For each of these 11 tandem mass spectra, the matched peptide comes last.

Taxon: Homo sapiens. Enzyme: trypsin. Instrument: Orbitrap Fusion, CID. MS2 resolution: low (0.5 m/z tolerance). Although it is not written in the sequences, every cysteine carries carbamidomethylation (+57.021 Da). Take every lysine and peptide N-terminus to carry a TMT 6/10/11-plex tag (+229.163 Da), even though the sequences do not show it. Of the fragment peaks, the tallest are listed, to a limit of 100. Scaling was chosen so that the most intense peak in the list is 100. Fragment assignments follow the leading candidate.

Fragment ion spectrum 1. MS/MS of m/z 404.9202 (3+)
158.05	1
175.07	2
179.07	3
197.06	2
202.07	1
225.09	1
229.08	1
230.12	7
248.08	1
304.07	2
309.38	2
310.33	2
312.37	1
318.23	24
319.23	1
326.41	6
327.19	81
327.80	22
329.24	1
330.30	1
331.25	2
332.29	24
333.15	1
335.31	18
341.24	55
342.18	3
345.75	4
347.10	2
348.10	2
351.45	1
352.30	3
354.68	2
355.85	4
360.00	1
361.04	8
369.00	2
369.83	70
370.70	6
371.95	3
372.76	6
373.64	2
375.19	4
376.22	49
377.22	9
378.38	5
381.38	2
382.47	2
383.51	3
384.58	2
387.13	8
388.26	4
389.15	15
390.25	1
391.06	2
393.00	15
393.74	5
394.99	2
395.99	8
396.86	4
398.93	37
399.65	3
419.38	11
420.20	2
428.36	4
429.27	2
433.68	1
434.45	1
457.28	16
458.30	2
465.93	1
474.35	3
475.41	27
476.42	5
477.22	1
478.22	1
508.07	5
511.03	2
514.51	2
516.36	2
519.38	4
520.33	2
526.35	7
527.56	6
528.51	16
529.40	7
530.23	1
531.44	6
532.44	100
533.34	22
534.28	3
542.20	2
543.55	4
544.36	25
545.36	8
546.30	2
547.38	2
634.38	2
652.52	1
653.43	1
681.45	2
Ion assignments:
  332.29 b4-H2O++
  335.31 y4++
  341.24 b4++
  369.83 b5++
  376.22 y1
  377.22 y1 isotope
  398.93 precursor-H2O+++
  419.38 b6++
  457.28 b2
  458.30 b2 isotope
  475.41 y2
  476.42 y2 isotope
  516.36 a3
  526.35 b3-H2O
  532.44 y3
  533.34 y3 isotope
  544.36 b3
  545.36 b3 isotope
  681.45 b4
Ranked matches:
  VQSHGVK | 0.99
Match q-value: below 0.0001

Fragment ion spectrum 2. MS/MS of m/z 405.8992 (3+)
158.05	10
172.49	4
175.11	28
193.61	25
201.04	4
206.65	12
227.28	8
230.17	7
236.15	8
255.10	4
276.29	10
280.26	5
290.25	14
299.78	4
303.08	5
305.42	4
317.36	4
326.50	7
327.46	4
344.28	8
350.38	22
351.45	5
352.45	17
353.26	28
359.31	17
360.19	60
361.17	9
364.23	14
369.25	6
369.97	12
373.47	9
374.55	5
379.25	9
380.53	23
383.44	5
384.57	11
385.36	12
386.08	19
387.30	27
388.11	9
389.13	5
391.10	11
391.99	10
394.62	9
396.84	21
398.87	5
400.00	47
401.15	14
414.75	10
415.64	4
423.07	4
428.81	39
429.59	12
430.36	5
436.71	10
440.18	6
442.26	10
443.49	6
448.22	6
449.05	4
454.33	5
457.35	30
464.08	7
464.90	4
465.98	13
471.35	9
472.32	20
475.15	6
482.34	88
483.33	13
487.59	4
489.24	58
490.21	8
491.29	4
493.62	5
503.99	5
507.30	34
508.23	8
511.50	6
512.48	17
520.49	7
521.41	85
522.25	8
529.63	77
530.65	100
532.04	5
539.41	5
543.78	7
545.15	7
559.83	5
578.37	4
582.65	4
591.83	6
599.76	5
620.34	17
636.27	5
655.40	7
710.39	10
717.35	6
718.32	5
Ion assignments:
  158.05 y1-NH3
  175.11 y1
  193.61 b1++
  303.08 y2
  359.31 y6++
  360.19 y3
  361.17 y3 isotope
  364.23 b4++
  400.00 precursor-H2O+++
  428.81 b5++
  457.35 b6++
  471.35 a2
  482.34 b2-NH3
  483.33 b2-NH3 isotope
  489.24 y4
  490.21 y4 isotope
  521.41 b7++
  578.37 b3-H2O
  620.34 y5
  717.35 y6
Ranked matches:
  RIPMEGQR | 0.99
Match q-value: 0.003

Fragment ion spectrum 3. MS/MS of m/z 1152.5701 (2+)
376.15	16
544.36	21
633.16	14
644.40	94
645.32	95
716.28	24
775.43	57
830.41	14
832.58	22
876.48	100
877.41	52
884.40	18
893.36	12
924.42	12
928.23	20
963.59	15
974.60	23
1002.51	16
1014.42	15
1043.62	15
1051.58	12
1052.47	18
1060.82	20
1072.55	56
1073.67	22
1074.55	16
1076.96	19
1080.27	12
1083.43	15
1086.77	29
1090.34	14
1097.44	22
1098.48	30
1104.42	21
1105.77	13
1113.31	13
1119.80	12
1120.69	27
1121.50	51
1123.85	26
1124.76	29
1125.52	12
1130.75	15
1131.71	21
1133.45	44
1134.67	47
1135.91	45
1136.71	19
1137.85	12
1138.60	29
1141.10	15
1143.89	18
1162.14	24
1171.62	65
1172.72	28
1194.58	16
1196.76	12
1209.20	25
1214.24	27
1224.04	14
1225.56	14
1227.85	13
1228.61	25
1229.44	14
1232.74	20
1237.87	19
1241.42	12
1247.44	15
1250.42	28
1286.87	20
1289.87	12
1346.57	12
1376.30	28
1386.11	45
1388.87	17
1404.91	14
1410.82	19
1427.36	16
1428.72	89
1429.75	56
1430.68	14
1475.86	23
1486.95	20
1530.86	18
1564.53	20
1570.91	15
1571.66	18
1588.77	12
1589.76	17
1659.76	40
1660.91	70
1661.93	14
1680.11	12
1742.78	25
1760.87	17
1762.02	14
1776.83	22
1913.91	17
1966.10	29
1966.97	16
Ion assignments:
  544.36 y5
  644.40 b3
  645.32 y6
  716.28 y7
  775.43 b4
  876.48 b5
  877.41 b5 isotope
  1072.55 b7
  1073.67 b7 isotope
  1133.45 y11
  1171.62 b8
  1172.72 b8 isotope
  1228.61 b9
  1229.44 b9 isotope
  1232.74 y12
  1428.72 y14
  1429.75 y14 isotope
  1475.86 b11
  1570.91 b12-H2O
  1588.77 b12
  1659.76 b13
  1660.91 y16
  1661.93 y16 isotope
  1760.87 b14
  1762.02 b14 isotope
Ranked matches:
  IWDMTPVVGCSLATGFSPH | 0.99
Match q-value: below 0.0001

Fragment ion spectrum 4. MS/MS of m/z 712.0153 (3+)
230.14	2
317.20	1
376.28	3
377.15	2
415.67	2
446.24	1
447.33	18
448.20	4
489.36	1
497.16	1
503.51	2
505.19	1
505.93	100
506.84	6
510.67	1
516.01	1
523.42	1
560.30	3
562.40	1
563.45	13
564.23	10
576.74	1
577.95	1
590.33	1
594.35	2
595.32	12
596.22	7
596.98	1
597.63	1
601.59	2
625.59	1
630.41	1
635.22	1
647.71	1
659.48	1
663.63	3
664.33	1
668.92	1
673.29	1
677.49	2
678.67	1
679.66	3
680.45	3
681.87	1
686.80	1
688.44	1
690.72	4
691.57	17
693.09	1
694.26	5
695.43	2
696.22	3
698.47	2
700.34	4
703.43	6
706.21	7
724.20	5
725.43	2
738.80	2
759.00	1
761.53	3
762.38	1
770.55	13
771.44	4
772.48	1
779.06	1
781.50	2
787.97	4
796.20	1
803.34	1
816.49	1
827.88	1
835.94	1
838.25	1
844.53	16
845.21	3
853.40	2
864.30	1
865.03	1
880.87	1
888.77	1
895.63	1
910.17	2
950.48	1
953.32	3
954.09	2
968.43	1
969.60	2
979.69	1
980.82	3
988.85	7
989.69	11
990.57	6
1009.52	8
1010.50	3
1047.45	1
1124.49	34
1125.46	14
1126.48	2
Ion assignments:
  376.28 y1
  447.33 y2
  448.20 y2 isotope
  563.45 y7++
  595.32 b3
  691.57 y4
  761.53 y11-H2O++
  770.55 y11++
  781.50 b5
  844.53 b12++
  1009.52 b7
  1124.49 b8
  1125.46 b8 isotope
Ranked matches:
  SYDEGLDDYREDAK | 0.99
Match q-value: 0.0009

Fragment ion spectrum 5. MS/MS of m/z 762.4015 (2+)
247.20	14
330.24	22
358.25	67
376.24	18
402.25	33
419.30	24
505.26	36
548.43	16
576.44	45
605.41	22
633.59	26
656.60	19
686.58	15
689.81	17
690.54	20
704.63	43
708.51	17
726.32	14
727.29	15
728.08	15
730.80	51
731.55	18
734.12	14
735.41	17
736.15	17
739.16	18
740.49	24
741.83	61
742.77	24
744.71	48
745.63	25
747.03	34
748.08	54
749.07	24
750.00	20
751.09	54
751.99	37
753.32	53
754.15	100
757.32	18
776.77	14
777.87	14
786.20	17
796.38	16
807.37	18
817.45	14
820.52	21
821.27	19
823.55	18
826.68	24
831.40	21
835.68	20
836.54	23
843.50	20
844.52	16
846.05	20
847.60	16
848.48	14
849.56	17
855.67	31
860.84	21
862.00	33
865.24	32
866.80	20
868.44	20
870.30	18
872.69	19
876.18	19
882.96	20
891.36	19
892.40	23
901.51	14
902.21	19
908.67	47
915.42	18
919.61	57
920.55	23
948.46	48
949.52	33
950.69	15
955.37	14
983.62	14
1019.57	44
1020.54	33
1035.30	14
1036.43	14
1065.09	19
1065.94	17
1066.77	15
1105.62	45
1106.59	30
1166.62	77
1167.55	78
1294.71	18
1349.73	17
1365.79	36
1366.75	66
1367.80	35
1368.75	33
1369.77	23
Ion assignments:
  330.24 a1
  358.25 b1
  419.30 y3
  505.26 b2
  548.43 a3
  576.44 b3
  605.41 y4
  633.59 b4
  704.63 b5
  753.32 precursor-H2O++
  820.52 y6
  891.36 y7
  901.51 b7-H2O
  919.61 b7
  920.55 b7 isotope
  948.46 y8
  949.52 y8 isotope
  1019.57 y9
  1020.54 y9 isotope
  1105.62 b8
  1106.59 b8 isotope
  1166.62 y10
  1349.73 b10
Ranked matches:
  QFAGASQWPFR | 0.99
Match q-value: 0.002

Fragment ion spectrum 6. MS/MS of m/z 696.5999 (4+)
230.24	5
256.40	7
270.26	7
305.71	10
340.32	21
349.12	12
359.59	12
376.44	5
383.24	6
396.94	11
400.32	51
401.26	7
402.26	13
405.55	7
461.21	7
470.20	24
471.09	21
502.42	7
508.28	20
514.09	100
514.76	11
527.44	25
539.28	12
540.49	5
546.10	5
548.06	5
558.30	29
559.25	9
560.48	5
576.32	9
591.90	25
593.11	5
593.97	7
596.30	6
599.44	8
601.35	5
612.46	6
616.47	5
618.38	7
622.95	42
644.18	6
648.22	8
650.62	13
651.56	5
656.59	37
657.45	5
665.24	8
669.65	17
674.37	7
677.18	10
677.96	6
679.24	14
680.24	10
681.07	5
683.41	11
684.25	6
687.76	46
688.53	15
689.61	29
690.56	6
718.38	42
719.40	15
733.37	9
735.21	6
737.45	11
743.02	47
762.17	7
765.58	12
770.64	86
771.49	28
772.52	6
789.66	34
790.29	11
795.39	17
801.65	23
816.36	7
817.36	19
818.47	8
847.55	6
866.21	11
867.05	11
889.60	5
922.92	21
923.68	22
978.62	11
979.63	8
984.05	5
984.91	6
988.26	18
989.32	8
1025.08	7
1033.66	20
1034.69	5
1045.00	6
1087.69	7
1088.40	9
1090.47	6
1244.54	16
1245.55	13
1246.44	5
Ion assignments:
  305.71 b4++
  349.12 b5++
  383.24 y4-NH3
  400.32 y4
  401.26 y4 isotope
  402.26 b2
  470.20 b7++
  527.44 b8++
  539.28 b3
  558.30 y6
  559.25 y6 isotope
  591.90 b9++
  622.95 y13++
  656.59 b15+++
  679.24 b5-H2O
  689.61 b16+++
  718.38 y7
  719.40 y7 isotope
  743.02 b17+++
  770.64 b10++
  801.65 y14++
  817.36 y8
  818.47 y8 isotope
  847.55 b12++
  866.21 y15++
  922.92 y16++
  984.05 b15++
  1033.66 b16++
  1087.69 y19++
  1090.47 y11
  1244.54 y13
  1245.55 y13 isotope
Ranked matches:
  GDHASLENEKPGTGDVCSAPAGR | 0.99
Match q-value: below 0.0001

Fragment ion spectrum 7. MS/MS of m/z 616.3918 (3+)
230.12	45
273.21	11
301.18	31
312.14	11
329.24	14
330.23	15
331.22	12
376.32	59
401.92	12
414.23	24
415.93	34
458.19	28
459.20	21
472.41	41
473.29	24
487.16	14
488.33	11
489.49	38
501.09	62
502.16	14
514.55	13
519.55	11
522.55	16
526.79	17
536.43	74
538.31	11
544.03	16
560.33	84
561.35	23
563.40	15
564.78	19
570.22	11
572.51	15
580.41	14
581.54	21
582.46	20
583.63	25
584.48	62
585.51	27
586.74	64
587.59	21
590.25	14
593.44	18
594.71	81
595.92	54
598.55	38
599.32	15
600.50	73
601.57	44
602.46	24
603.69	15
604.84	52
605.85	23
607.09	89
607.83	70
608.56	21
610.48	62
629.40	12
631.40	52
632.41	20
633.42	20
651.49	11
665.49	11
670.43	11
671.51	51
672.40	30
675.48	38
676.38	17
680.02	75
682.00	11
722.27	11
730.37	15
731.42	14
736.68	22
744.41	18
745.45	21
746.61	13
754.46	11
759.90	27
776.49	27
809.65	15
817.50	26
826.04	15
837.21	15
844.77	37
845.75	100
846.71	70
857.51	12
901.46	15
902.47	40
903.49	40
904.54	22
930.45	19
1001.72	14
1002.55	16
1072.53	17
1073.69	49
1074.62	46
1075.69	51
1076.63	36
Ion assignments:
  301.18 a1
  329.24 b1
  376.32 y1
  415.93 b4++
  489.49 y2
  501.09 b6++
  536.43 b7++
  581.54 y10++
  586.74 b8++
  610.48 precursor-H2O+++
  675.48 y4
  676.38 y4 isotope
  680.02 b10++
  736.68 b11++
  759.90 y11++
  776.49 y5
Ranked matches:
  VKGSLGATGEIK | 0.99
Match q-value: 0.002

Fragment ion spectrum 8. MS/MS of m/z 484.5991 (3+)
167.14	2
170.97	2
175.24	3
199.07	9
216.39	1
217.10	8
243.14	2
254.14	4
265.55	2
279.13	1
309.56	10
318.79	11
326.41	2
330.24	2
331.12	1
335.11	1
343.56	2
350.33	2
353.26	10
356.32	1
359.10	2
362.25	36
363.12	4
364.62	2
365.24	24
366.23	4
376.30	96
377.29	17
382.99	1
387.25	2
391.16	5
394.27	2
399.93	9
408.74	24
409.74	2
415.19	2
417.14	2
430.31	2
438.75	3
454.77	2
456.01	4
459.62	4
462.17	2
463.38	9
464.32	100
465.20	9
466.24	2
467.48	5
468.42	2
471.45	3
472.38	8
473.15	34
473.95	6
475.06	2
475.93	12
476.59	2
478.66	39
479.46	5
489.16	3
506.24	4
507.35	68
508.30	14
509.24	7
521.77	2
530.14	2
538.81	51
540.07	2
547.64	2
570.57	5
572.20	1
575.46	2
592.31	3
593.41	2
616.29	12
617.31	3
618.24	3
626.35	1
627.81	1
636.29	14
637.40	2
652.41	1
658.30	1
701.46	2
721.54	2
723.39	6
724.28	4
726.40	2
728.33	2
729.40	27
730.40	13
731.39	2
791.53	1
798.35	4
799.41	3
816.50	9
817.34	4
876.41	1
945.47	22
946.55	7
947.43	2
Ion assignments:
  254.14 y2++
  318.79 y3++
  353.26 y4-H2O++
  362.25 y4++
  365.24 b5++
  376.30 y1
  377.29 y1 isotope
  399.93 b6-H2O++
  408.74 b6++
  464.32 b7-H2O++
  473.15 b7++
  478.66 precursor-H2O+++
  507.35 y2
  508.30 y2 isotope
  538.81 b8++
  616.29 b4
  617.31 b4 isotope
  636.29 y3
  637.40 y3 isotope
  723.39 y4
  729.40 b5
  730.40 b5 isotope
  816.50 b6
  817.34 b6 isotope
  945.47 b7
  946.55 b7 isotope
Ranked matches:
  AEDALSEMK | 0.99
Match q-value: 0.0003

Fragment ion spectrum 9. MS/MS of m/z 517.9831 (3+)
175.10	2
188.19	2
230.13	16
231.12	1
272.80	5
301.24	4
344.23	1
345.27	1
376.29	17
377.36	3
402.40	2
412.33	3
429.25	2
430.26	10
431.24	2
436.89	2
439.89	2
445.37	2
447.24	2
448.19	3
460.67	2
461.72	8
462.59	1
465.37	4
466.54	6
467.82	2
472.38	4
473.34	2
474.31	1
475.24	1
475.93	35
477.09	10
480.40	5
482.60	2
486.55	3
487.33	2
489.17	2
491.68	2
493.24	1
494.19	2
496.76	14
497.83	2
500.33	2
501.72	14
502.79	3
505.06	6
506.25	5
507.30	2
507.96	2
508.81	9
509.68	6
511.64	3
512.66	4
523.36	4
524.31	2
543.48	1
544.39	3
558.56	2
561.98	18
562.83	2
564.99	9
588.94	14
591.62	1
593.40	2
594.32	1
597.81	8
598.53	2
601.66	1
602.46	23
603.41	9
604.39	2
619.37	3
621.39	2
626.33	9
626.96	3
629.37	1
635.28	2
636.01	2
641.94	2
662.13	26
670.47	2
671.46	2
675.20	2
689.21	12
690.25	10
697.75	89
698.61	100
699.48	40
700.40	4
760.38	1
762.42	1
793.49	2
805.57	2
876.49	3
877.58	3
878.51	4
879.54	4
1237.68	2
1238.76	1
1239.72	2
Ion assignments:
  301.24 b1
  376.29 y1
  377.36 y1 isotope
  402.40 a2
  430.26 b2
  431.24 b2 isotope
  475.93 b4++
  480.40 y4++
  561.98 y5++
  588.94 b6++
  593.40 b3
  602.46 y3
  603.41 y3 isotope
  626.33 y6++
Ranked matches:
  AEYKPEK | 0.99
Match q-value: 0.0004

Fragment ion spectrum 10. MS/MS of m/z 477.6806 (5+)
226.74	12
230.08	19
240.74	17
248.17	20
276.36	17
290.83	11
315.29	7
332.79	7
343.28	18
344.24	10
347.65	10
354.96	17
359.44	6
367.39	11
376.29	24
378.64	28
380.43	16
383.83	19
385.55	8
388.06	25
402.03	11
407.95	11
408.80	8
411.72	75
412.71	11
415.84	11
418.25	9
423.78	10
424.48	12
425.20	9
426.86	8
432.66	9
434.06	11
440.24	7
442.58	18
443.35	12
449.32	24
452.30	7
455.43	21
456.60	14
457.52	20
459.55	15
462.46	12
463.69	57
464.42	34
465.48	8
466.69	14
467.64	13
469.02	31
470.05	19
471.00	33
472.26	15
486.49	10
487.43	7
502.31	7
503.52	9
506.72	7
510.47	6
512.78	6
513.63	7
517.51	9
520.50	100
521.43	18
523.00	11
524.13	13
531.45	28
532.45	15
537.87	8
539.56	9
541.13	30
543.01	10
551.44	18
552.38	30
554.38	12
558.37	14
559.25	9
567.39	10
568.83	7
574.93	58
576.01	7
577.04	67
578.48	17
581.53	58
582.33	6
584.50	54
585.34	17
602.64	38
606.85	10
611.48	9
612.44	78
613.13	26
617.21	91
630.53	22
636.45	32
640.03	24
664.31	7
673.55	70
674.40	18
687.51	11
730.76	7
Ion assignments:
  376.29 y1
  411.72 b9+++
  520.50 y7++
  552.38 a3
  577.04 y8++
  581.53 b8++
  602.64 y14+++
  612.44 y3
  617.21 b9++
  673.55 b10++
Ranked matches:
  NVHQRPTVALLCGPHVK | 0.99
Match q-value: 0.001

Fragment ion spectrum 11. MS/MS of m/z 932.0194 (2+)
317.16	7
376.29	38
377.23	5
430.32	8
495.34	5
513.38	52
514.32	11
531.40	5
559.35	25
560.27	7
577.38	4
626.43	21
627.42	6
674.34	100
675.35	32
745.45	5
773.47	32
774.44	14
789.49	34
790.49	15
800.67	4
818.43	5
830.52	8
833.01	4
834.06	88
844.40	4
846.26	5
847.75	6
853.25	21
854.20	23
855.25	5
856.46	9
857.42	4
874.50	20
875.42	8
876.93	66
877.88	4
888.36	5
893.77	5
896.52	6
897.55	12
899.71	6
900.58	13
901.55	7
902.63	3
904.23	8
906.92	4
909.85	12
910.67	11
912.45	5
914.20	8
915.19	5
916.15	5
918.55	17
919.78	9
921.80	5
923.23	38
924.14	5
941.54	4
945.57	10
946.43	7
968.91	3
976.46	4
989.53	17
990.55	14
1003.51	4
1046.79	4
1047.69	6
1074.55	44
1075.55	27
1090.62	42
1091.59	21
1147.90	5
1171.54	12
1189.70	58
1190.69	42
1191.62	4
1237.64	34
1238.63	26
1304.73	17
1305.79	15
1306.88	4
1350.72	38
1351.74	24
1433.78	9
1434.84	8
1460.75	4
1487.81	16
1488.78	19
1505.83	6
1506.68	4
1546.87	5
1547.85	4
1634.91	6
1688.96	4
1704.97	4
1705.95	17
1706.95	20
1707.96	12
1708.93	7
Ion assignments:
  317.16 b1
  376.29 y1
  377.23 y1 isotope
  430.32 b2
  513.38 y2
  514.32 y2 isotope
  531.40 a3
  559.35 b3
  560.27 b3 isotope
  626.43 y3
  627.42 y3 isotope
  674.34 b4
  675.35 b4 isotope
  745.45 a5
  773.47 b5
  774.44 b5 isotope
  789.49 y4
  790.49 y4 isotope
  856.46 b6-H2O
  857.42 b6-H2O isotope
  874.50 b6
  875.42 b6 isotope
  900.58 y5-H2O
  918.55 y5
  923.23 precursor-H2O++
  945.57 b7
  946.43 b7 isotope
  989.53 y6
  990.55 y6 isotope
  1074.55 b8
  1075.55 b8 isotope
  1090.62 y7
  1091.59 y7 isotope
  1189.70 y8
  1190.69 y8 isotope
  1237.64 b9
  1238.63 b9 isotope
  1304.73 y9
  1305.79 y9 isotope
  1350.72 b10
  1351.74 b10 isotope
  1433.78 y10
  1434.84 y10 isotope
  1487.81 b11
  1546.87 y11
  1547.85 y11 isotope
Ranked matches:
  SLEDVTAEYIHK | 0.99
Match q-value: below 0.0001